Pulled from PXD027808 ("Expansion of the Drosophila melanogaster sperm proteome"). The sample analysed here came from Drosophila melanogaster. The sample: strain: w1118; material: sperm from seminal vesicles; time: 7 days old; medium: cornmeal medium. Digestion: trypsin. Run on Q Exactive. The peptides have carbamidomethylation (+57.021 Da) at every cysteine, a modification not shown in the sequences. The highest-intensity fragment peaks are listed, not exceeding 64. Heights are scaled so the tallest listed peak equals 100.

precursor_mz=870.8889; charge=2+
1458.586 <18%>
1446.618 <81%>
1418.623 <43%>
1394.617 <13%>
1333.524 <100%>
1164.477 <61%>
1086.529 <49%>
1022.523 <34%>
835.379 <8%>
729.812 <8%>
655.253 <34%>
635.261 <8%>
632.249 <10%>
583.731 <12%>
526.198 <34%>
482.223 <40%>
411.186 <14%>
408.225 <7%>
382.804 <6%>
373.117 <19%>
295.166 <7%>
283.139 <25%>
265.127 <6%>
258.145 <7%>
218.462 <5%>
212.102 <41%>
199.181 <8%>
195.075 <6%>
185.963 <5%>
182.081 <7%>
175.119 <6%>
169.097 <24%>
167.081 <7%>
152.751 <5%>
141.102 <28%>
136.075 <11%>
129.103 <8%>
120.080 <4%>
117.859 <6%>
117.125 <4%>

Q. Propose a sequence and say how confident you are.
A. APNPCDPYRM[+15.9949]DIIY [near certain]

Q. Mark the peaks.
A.
- 136.075: imm Y
- 141.102: a2
- 169.097: b2
- 182.081: y1
- 212.102: internal PN
- 265.127: b3-18
- 283.139: b3
- 295.166: y2
- 373.117: internal PCD
- 655.253: b6
- 729.812: y11^2+
- 835.379: y13^2+
- 1022.523: y8-64
- 1086.529: y8
- 1333.524: b11
- 1418.623: a12
- 1446.618: b12

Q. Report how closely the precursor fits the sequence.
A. Taking 870.8896 as the calculated m/z, the error equals -0.9 ppm.

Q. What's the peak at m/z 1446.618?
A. The peak at m/z 1446.618 comes from b12, that is, the first 12 residues (APNPCDPYRMDI), charge 1+.

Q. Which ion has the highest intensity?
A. The m/z 1333.524 peak is b11, meaning the first 11 residues (APNPCDPYRMD), charge 1+.

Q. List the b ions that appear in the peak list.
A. b2, b3, b6, b11 and b12.